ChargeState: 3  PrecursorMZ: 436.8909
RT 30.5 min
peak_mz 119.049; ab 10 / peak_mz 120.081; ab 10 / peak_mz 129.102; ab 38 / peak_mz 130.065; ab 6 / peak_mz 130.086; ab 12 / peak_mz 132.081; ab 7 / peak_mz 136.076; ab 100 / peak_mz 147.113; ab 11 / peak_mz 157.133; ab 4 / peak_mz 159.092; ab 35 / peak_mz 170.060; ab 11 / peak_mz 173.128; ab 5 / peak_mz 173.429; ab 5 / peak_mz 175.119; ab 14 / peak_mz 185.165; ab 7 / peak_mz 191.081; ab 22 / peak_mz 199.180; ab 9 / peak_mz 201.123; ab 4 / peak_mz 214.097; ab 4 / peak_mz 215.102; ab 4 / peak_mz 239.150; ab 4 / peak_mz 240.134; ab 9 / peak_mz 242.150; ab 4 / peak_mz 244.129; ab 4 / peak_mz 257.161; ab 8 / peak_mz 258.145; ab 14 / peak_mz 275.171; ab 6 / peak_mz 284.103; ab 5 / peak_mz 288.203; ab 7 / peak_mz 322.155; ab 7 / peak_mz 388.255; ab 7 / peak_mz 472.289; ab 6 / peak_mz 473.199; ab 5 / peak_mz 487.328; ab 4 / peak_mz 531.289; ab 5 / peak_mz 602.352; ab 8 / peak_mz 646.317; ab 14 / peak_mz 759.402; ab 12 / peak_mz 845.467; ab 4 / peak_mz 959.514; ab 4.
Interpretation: YWNDKDVLQK, probability 0.99
Theoretical neutral mass: 1307.6510 Da
Precursor error: -0.1 ppm
Bond coverage: 7 of 9
Assigned peaks:
peak_mz 119.049; ab 10; annotation none / peak_mz 120.081; ab 10; annotation none / peak_mz 129.102; ab 38; annotation y1-H2O / peak_mz 130.065; ab 6; annotation none / peak_mz 130.086; ab 12; annotation y1-NH3 / peak_mz 132.081; ab 7; annotation none / peak_mz 136.076; ab 100; annotation imm. Y / peak_mz 147.113; ab 11; annotation y1 / peak_mz 157.133; ab 4; annotation none / peak_mz 159.092; ab 35; annotation imm. W / peak_mz 170.060; ab 11; annotation none / peak_mz 173.128; ab 5; annotation none / peak_mz 173.429; ab 5; annotation none / peak_mz 175.119; ab 14; annotation none / peak_mz 185.165; ab 7; annotation none / peak_mz 191.081; ab 22; annotation none / peak_mz 199.180; ab 9; annotation none / peak_mz 201.123; ab 4; annotation none / peak_mz 214.097; ab 4; annotation none / peak_mz 215.102; ab 4; annotation internal-DV / peak_mz 239.150; ab 4; annotation none / peak_mz 240.134; ab 9; annotation none / peak_mz 242.150; ab 4; annotation internal-LQ / peak_mz 244.129; ab 4; annotation internal-DK / peak_mz 257.161; ab 8; annotation y2-H2O / peak_mz 258.145; ab 14; annotation y2-NH3 / peak_mz 275.171; ab 6; annotation y2 / peak_mz 284.103; ab 5; annotation none / peak_mz 288.203; ab 7; annotation none / peak_mz 322.155; ab 7; annotation a2 / peak_mz 388.255; ab 7; annotation y3 / peak_mz 472.289; ab 6; annotation none / peak_mz 473.199; ab 5; annotation internal-NDKD / peak_mz 487.328; ab 4; annotation y4 / peak_mz 531.289; ab 5; annotation none / peak_mz 602.352; ab 8; annotation y5 / peak_mz 646.317; ab 14; annotation none / peak_mz 759.402; ab 12; annotation none / peak_mz 845.467; ab 4; annotation y7 / peak_mz 959.514; ab 4; annotation y8.

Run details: Enzyme used for proteolysis: trypsin. The peptide ions were fragmented by HCD; the mass spectrometer was Orbitrap Fusion.